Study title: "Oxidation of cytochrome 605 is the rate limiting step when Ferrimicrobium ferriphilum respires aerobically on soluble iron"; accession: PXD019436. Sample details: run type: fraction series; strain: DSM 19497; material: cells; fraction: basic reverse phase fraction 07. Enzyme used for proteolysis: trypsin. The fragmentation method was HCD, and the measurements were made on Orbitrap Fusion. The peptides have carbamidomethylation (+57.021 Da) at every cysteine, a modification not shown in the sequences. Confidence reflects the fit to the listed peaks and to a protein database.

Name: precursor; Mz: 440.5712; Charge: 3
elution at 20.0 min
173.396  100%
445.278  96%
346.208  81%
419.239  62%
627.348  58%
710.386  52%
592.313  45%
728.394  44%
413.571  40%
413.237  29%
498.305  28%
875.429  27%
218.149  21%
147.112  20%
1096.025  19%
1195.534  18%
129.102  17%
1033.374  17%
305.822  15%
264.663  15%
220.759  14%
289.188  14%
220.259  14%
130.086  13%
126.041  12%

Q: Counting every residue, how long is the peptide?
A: 12 residues long.

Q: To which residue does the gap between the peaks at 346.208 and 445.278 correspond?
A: The difference is 99.070, which corresponds to valine (V), residue mass 99.068.

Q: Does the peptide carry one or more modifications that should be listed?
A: Yes. Modification entry: oxidation on M7.

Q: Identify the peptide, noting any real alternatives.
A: IRVEETM(+15.99)VGAAK
How sure: 99%

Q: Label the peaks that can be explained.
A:
| m/z | ion |
|---|---|
| 129.102 | y1-H2O |
| 130.086 | y1-NH3 |
| 147.112 | y1 |
| 218.149 | y2 |
| 289.188 | y3 |
| 346.208 | y4 |
| 419.239 | parent-CH4SO 3+ |
| 445.278 | y5 |
| 498.305 | b4 |
| 592.313 | y6 |
| 627.348 | b5 |
| 710.386 | b6-H2O |
| 728.394 | b6 |
| 875.429 | b7 |

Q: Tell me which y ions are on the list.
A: y1, y2, y3, y4, y5 and y6.

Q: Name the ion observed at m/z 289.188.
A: m/z: 289.188 | Ion: y3 | Description: the last 3 residues (AAK), charge 1+

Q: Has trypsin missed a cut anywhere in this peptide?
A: n = 1; after R2.